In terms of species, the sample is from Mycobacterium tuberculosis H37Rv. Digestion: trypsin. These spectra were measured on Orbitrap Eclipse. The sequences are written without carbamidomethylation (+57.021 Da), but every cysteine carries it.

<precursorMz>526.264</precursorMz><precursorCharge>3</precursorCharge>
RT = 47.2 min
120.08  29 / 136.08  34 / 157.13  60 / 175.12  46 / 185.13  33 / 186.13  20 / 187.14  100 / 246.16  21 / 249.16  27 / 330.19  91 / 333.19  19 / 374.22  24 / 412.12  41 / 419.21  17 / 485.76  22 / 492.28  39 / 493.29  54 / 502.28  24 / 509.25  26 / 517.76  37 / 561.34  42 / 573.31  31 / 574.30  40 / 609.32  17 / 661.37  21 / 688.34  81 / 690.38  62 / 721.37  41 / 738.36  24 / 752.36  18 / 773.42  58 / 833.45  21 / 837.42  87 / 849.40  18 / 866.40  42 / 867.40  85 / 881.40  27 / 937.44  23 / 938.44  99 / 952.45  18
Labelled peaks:
y1: 175.12
y2: 246.16
y3: 374.22
y4: 502.28
y5: 573.31
y6: 688.34
a2: 249.16
Y immonium: 136.08
Best candidate: YIGAEQGGIDAQQAR
Certainty: 90%
Elemental formula: C66H105N21O24
Cleavages seen: 6 of 14
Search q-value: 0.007
Source protein: Putative monooxygenase Rv1533 (Rv1533, O06179)
Location: 73-87
Species: Mycobacterium tuberculosis
Precursor neutral mass: 1575.770 Da
Residues the ladder does not order: Y1-I9